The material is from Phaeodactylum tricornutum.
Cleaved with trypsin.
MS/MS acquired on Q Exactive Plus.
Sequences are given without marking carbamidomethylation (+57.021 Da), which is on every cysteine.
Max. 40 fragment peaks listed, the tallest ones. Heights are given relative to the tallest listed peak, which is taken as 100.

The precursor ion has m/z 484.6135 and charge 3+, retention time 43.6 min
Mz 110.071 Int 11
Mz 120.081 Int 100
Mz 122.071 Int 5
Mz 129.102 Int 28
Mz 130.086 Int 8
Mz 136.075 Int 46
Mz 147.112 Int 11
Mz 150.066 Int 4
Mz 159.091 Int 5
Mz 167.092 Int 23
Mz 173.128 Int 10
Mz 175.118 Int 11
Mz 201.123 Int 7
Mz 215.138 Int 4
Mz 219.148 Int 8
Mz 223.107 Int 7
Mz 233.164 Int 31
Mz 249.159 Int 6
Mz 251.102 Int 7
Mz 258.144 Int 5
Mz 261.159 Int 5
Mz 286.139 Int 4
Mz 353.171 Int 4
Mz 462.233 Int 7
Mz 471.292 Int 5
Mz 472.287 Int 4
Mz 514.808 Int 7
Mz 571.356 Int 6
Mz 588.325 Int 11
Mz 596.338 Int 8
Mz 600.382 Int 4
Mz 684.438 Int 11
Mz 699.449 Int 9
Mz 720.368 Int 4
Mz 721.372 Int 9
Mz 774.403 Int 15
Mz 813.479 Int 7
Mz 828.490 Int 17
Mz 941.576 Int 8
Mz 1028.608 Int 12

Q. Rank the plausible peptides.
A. FLYSIEVRPTVK
Confidence: 99%

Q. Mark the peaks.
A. 120.08 F immonium, 136.08 Y immonium, 233.16 a2, 129.10 y1-H2O, 828.49 y7, 1028.61 y9, 147.11 y1, 173.13 internal SI-CO, 699.45 y6, 941.58 y8, 130.09 y1-NH3, 596.34 y10++, 223.11 internal YS-CO, 251.10 internal YS, 201.12 internal SI, 514.81 y9++, 261.16 b2, 471.29 y8++, 600.38 y5

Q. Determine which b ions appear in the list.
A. b2.

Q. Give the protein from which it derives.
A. HMG box domain-containing protein (PTTT1_LOCUS4182, A0A8J9TDQ7), residues 67 to 78.